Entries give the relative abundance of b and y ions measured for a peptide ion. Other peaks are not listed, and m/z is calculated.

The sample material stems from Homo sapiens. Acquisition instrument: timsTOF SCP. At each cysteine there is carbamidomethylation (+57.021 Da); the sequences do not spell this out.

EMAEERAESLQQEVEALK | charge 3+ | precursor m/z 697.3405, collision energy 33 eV
mass: 260.20; intensity: 51; label: y2
mass: 261.09; intensity: 6; label: b2
mass: 331.23; intensity: 68; label: y3
mass: 408.73; intensity: 100; label: y7(2+)
mass: 460.28; intensity: 41; label: y4
mass: 472.76; intensity: 72; label: y8(2+)
mass: 517.22; intensity: 55; label: b9(2+)
mass: 529.30; intensity: 6; label: y9(2+)
mass: 559.34; intensity: 46; label: y5
mass: 573.76; intensity: 27; label: b10(2+)
mass: 637.79; intensity: 76; label: b11(2+)
mass: 688.39; intensity: 65; label: y6
mass: 701.82; intensity: 50; label: b12(2+)
mass: 746.31; intensity: 75; label: b6
mass: 766.34; intensity: 42; label: b13(2+)
mass: 815.43; intensity: 58; label: y14(2+)
mass: 816.45; intensity: 63; label: y7
mass: 817.35; intensity: 47; label: b7
mass: 879.95; intensity: 42; label: y15(2+)
mass: 915.47; intensity: 53; label: y16(2+)
mass: 915.91; intensity: 37; label: b16(2+)
mass: 944.50; intensity: 36; label: y8
mass: 946.39; intensity: 54; label: b8
mass: 980.99; intensity: 6; label: y17(2+)
mass: 1033.43; intensity: 27; label: b9
mass: 1057.59; intensity: 34; label: y9
mass: 1146.51; intensity: 33; label: b10
mass: 1273.66; intensity: 54; label: y11
mass: 1274.57; intensity: 45; label: b11

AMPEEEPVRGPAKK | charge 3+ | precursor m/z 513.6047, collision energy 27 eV
mass: 346.24; intensity: 55; label: y3
mass: 426.77; intensity: 42; label: y8(2+)
mass: 491.30; intensity: 58; label: y9(2+)
mass: 500.32; intensity: 34; label: y5
mass: 555.82; intensity: 100; label: y10(2+)
mass: 620.34; intensity: 65; label: y11(2+)
mass: 656.42; intensity: 31; label: y6
mass: 668.86; intensity: 96; label: y12(2+)
mass: 852.54; intensity: 27; label: y8
mass: 981.58; intensity: 66; label: y9

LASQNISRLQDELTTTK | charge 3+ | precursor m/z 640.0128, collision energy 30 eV
mass: 272.16; intensity: 56; label: b3
mass: 349.21; intensity: 20; label: y3
mass: 450.26; intensity: 42; label: y4
mass: 563.34; intensity: 57; label: y5
mass: 646.35; intensity: 100; label: y11(2+)
mass: 759.91; intensity: 98; label: y13(2+)
mass: 867.46; intensity: 75; label: y15(2+)

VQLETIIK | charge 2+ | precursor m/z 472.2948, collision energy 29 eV
mass: 341.22; intensity: 89; label: b3
mass: 373.28; intensity: 100; label: y3
mass: 474.33; intensity: 73; label: y4
mass: 603.37; intensity: 65; label: y5
mass: 716.46; intensity: 75; label: y6
mass: 844.51; intensity: 80; label: y7

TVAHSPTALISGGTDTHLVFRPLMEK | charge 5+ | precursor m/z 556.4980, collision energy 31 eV
mass: 276.16; intensity: 56; label: y2
mass: 409.22; intensity: 63; label: b4
mass: 496.25; intensity: 65; label: b5
mass: 520.28; intensity: 6; label: y4
mass: 566.83; intensity: 100; label: y9(2+)
mass: 617.33; intensity: 40; label: y5
mass: 635.36; intensity: 70; label: y10(2+)
mass: 694.35; intensity: 35; label: b7
mass: 743.40; intensity: 42; label: y12(2+)
mass: 765.39; intensity: 25; label: b8
mass: 773.43; intensity: 32; label: y6
mass: 793.92; intensity: 65; label: y13(2+)
mass: 822.43; intensity: 41; label: y14(2+)
mass: 850.94; intensity: 56; label: y15(2+)
mass: 878.47; intensity: 56; label: b9
mass: 1019.57; intensity: 17; label: y8
mass: 1132.65; intensity: 49; label: y9

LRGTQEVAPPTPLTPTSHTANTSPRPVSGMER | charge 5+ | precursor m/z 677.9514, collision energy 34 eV
mass: 214.63; intensity: 45; label: b4(2+)
mass: 343.19; intensity: 41; label: b6(2+)
mass: 392.72; intensity: 42; label: b7(2+)
mass: 428.24; intensity: 48; label: b8(2+)
mass: 428.26; intensity: 41; label: b4
mass: 556.32; intensity: 36; label: b5
mass: 558.28; intensity: 34; label: y10(2+)
mass: 678.32; intensity: 42; label: y6
mass: 685.36; intensity: 100; label: b6
mass: 701.35; intensity: 31; label: y13(2+)
mass: 751.87; intensity: 39; label: y14(2+)
mass: 775.38; intensity: 22; label: y7
mass: 784.43; intensity: 25; label: b7
mass: 820.40; intensity: 34; label: y15(2+)
mass: 855.47; intensity: 70; label: b8
mass: 962.97; intensity: 30; label: y18(2+)
mass: 1013.49; intensity: 33; label: y19(2+)
mass: 1070.03; intensity: 40; label: y20(2+)
mass: 1118.56; intensity: 43; label: y21(2+)
mass: 1217.61; intensity: 29; label: y23(2+)

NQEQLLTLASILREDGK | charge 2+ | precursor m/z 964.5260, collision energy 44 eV
mass: 372.15; intensity: 100; label: b3
mass: 500.21; intensity: 41; label: b4
mass: 604.30; intensity: 60; label: y5
mass: 613.29; intensity: 47; label: b5
mass: 726.38; intensity: 74; label: b6
mass: 917.51; intensity: 41; label: y8
mass: 988.54; intensity: 38; label: y9
mass: 1011.55; intensity: 33; label: b9

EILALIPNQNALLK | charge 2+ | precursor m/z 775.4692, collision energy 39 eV
mass: 243.13; intensity: 69; label: b2
mass: 356.22; intensity: 100; label: b3
mass: 427.26; intensity: 89; label: b4
mass: 540.34; intensity: 88; label: b5
mass: 558.36; intensity: 46; label: y5
mass: 653.42; intensity: 35; label: b6
mass: 800.46; intensity: 23; label: y7
mass: 897.52; intensity: 49; label: y8
mass: 1010.60; intensity: 31; label: y9
mass: 1123.68; intensity: 50; label: y10